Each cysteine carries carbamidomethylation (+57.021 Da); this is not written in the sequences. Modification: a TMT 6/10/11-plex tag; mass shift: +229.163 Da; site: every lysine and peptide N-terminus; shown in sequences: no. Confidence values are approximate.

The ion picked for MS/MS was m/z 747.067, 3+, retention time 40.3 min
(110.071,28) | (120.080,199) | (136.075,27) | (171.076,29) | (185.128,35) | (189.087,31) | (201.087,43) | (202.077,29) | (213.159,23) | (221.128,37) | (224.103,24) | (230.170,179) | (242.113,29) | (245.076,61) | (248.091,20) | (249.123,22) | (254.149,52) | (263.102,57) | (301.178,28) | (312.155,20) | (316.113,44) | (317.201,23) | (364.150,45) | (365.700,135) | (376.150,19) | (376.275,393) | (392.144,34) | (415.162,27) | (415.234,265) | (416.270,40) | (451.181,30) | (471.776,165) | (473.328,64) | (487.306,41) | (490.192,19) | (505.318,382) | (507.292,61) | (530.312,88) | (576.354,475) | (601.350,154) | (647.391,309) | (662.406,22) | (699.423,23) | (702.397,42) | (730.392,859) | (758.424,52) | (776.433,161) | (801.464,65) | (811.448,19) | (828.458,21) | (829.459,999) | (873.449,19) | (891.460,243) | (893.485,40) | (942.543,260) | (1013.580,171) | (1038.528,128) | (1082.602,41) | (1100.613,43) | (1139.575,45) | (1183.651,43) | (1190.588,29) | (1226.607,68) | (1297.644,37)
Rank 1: SVNAEVIASTFDEAAEK - 99%
Mods: only the fixed ones; Theoretical neutral mass: 2238.1785 Da; Matched intensity: 84%; Cleavages seen: 16 of 16; Measured neutral mass: 2238.179 Da
Peak annotations:
(110.071,28) = ? | (120.080,199) = F immonium | (136.075,27) = ? | (171.076,29) = int ST-H2O | (185.128,35) = int IA | (189.087,31) = int ST | (201.087,43) = int AE | (202.077,29) = ? | (213.159,23) = int VI | (221.128,37) = int TF-CO | (224.103,24) = ? | (230.170,179) = tag ion | (242.113,29) = ? | (245.076,61) = int DE | (248.091,20) = ? | (249.123,22) = int TF | (254.149,52) = ? | (263.102,57) = int FD | (301.178,28) = ? | (312.155,20) = ? | (316.113,44) = int DEA | (317.201,23) = b1 | (364.150,45) = int TFD | (365.700,135) = ? | (376.150,19) = ? | (376.275,393) = y1 | (392.144,34) = int FDE | (415.162,27) = ? | (415.234,265) = ? | (416.270,40) = b2 | (451.181,30) = int STFD | (471.776,165) = ? | (473.328,64) = ? | (487.306,41) = y2-H2O | (490.192,19) = ? | (505.318,382) = y2 | (507.292,61) = ? | (530.312,88) = b3 | (576.354,475) = y3 | (601.350,154) = b4 | (647.391,309) = y4 | (662.406,22) = ? | (699.423,23) = ? | (702.397,42) = a5 | (730.392,859) = b5 | (758.424,52) = y5-H2O | (776.433,161) = y5 | (801.464,65) = a6 | (811.448,19) = b6-H2O | (828.458,21) = ? | (829.459,999) = b6 | (873.449,19) = y6-H2O | (891.460,243) = y6 | (893.485,40) = ? | (942.543,260) = b7 | (1013.580,171) = b8 | (1038.528,128) = y7 | (1082.602,41) = b9-H2O | (1100.613,43) = b9 | (1139.575,45) = y8 | (1183.651,43) = b10-H2O | (1190.588,29) = ? | (1226.607,68) = y9 | (1297.644,37) = y10

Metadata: Taxon: Chryseobacterium sp. P567. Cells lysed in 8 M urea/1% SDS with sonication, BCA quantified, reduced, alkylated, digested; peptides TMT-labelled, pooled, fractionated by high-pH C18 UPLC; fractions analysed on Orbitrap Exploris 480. Sample conditions: strain: WX1; material: cells; time: 24 h; medium: doxycycline degradation medium. Digestion protease: trypsin. Spectra were recorded on Orbitrap Exploris 480 using HCD fragmentation.